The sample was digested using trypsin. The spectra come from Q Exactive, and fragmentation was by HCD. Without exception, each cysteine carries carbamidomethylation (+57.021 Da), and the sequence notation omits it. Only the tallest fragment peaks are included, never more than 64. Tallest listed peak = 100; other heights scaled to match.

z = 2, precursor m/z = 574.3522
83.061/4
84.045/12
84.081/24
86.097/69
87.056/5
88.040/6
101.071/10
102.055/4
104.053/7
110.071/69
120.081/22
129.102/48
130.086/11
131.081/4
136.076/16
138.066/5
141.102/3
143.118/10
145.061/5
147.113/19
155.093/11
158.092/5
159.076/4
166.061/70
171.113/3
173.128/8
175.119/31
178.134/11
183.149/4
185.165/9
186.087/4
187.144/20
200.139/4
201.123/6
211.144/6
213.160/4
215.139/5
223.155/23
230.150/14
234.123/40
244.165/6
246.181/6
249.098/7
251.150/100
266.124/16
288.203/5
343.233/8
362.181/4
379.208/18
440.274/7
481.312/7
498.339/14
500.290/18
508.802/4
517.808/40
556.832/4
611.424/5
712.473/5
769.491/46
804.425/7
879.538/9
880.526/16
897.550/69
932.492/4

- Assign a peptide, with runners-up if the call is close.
  IHQGTLPILR (near certain)

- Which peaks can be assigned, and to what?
  251.150 b2, 897.550 y8, 86.097 imm. L/I, 110.071 imm. H, 769.491 y7, 517.808 y9++, 175.119 y1, 223.155 a2, 187.144 int TL-CO, 379.208 b3, 266.124 int HQ, 880.526 y8-NH3, 498.339 y4, 84.045 imm. Q-NH3, 101.071 imm. Q, 879.538 y8-H2O, 440.274 y8-H2O++, 481.312 y4-NH3, 211.144 int LP, 158.092 y1-NH3, 712.473 y6, 611.424 y5, 215.139 int TL, 288.203 y2, 186.087 int QG, 183.149 int LP-CO, 159.076 int GT, 508.802 y9-H2O++, 362.181 b3-NH3, 131.081 int GT-CO

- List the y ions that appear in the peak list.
  y1, y2, y4, y5, y6, y7, y8 and y9.

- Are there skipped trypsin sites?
  None.

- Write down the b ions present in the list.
  b2 and b3.